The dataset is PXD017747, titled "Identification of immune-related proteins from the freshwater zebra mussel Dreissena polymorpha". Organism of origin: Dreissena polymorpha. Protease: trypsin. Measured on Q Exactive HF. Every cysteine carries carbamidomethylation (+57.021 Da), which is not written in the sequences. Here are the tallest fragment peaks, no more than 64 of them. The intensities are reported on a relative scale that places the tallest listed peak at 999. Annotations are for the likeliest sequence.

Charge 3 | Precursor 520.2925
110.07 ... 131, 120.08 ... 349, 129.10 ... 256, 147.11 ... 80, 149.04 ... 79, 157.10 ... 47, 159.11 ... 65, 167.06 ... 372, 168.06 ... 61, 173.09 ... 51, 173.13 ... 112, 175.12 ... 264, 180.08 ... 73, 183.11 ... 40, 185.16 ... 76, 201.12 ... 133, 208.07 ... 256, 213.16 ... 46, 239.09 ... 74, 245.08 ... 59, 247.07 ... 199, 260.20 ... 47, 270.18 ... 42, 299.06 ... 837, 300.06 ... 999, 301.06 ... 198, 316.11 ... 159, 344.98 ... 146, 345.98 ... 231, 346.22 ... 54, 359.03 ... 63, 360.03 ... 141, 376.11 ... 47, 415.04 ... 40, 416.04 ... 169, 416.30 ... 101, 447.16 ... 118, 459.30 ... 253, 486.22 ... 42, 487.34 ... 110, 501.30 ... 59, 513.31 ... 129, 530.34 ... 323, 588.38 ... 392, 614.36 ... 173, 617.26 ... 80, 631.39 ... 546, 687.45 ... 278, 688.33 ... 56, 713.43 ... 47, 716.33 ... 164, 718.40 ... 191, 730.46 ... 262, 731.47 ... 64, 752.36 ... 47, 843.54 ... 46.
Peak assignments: y1 = 175.12; y2 = 346.22; y3 = 459.30; y4 = 530.34; y5 = 631.39; y6 = 730.46; y7 = 843.54; b2 = 247.07; b4 = 447.16; b6 = 617.26; b7 = 716.33; y4-17 = 513.31; y5-17 = 614.36; y6-17 = 713.43; a7 = 688.33; int IGV = 270.18; int DEA = 316.11
Interpretation: MDEAIGVIVTAIK[Carbamyl]R
Match confidence: 90%
Modified residues: carbamylation on K13
Formula: C67H119N19O21S
Calculated monoisotopic mass: 1557.8549 Da
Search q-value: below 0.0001
Residues whose order the peaks leave open: M1-D2, E3-A4, I5-G6